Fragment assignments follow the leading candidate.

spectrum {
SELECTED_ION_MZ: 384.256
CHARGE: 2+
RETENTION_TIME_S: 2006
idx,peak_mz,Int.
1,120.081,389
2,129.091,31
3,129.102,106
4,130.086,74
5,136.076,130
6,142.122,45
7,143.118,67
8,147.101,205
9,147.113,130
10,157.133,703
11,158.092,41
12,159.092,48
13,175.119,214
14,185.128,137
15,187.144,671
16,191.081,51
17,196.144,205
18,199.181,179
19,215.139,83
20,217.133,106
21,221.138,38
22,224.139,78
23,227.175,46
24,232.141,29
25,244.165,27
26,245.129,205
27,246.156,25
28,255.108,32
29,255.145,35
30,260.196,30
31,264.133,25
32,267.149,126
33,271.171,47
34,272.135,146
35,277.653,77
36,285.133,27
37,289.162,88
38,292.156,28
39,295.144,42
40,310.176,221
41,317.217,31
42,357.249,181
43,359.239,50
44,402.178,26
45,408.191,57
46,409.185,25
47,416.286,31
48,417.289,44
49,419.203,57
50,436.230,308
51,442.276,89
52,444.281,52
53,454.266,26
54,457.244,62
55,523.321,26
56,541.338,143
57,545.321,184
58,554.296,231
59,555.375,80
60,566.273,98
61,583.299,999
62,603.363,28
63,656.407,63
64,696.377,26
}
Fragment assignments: y1 at 147.113; y2 at 260.196; y3 at 357.249; y4 at 444.281; y5 at 541.338; y5^2 at 271.171; b2 at 227.175; y1-H2O at 129.102; y1-NH3 at 130.086; y5-H2O at 523.321; a2 at 199.181
Candidate: LLPSPLK
Estimated confidence: 0.90
Runners-up: none
Mods: none
Calculated monoisotopic mass: 766.4953 Da
Intensity explained: 13%
Backbone bonds with an ion: 5 of 6

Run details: The sample analysed here came from Homo sapiens. The sample: strain: HBMEC (human brain microvascular endothelial cells). Protease: trypsin. The fragmentation method was HCD, and the measurements were made on Q Exactive HF.